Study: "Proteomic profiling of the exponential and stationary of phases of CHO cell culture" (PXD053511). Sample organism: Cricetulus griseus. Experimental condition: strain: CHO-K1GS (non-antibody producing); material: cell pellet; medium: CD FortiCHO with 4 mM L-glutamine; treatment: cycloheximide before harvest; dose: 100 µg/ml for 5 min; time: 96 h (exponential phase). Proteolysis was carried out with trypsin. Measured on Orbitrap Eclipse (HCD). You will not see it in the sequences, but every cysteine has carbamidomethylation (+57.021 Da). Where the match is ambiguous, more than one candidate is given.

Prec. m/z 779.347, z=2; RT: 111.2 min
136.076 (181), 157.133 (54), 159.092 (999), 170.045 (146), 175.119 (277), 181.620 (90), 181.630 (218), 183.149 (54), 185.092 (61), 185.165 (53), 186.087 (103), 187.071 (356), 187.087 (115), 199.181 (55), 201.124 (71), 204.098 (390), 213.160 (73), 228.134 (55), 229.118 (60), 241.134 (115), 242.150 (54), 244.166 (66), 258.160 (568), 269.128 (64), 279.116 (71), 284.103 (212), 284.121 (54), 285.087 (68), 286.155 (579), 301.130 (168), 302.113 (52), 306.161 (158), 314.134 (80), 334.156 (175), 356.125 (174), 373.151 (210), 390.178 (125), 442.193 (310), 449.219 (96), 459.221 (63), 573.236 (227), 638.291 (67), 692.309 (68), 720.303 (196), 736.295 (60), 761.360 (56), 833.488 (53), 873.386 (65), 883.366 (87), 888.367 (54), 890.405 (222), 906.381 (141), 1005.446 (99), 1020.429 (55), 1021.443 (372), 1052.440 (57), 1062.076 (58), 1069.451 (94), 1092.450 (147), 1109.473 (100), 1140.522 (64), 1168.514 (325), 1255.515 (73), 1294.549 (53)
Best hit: WVYPSEQMFWNA
Posterior probability: 99%
Mods: none | Elemental formula: C75H96N16O19S | Explained intensity: 66% | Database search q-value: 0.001 | Source protein: Holocytochrome c-type synthase (LOC100763541, G3IDF9) | Position in protein: 122-133 | Organism: Cricetulus griseus | Neutral mass: 1556.679 Da | Termini: one end was not made by the enzyme
Fragment assignments: y2 (204.098); y3 (390.178); y9 (1109.473); b2 (286.155); b3 (449.219); b7 (890.405); b8 (1021.443); b9 (1168.514); y2-18 (186.087); y2-17 (187.071); y3-17 (373.151); y9-17 (1092.450); y10-17 (1255.515); b7-17 (873.386); a2 (258.160); a9 (1140.522); int PS (185.092); int MF (279.116); int WN (301.130); int FW-28 (306.161); int PSE (314.134); int FW (334.156); int PSEQ (442.193); int PSEQM (573.236); int PSEQMF (720.303); imm Y (136.076); imm W (159.092)